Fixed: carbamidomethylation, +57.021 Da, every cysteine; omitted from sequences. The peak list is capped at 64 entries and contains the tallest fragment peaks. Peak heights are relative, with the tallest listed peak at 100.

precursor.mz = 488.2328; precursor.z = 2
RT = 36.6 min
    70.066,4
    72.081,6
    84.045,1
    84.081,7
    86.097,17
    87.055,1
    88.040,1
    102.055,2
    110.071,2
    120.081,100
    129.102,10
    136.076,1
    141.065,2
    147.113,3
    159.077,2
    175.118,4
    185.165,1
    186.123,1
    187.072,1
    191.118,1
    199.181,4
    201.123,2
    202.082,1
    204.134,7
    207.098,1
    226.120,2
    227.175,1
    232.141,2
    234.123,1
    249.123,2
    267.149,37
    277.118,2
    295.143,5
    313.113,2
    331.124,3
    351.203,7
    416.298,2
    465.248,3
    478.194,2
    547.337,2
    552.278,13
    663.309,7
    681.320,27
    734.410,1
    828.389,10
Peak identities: 84.045 [imm E-H2O], 84.081 [imm K-NH3], 87.055 [imm N], 102.055 [imm E], 120.081 [imm F], 129.102 [y1-H2O], 147.113 [y1], 186.123 [y2-H2O], 202.082 [internal-SN], 204.134 [y2], 249.123 [internal-FE-CO], 267.149 [a2], 277.118 [internal-FE], 295.143 [b2], 313.113 [internal-ESN-H2O], 331.124 [internal-ESN], 351.203 [y3], 465.248 [y4], 478.194 [internal-FESN], 552.278 [y5], 663.309 [y6-H2O], 681.320 [y6], 828.389 [y7]
First choice: FFESNFGK (99%)
PTMs: none
Chemical formula: C47H62N10O13
Theoretical neutral mass: 974.4498 Da
Backbone bonds with an ion: 7 of 7
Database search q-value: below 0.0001
Protein: Alpha-mannosidase (SMACR_00353, A0A8S8ZHH8)
Order not fixed by the main ion series: none

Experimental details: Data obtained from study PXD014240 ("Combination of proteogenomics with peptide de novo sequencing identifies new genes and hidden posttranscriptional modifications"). Source species: Sordaria macrospora. The sample: strain: R19027 (wild type); genotype: wild type; genome: PRJNA391581; material: mycelium; time: 7 days; medium: BMM liquid medium; method: trypsin digestion, pH 8. The sample was digested using trypsin.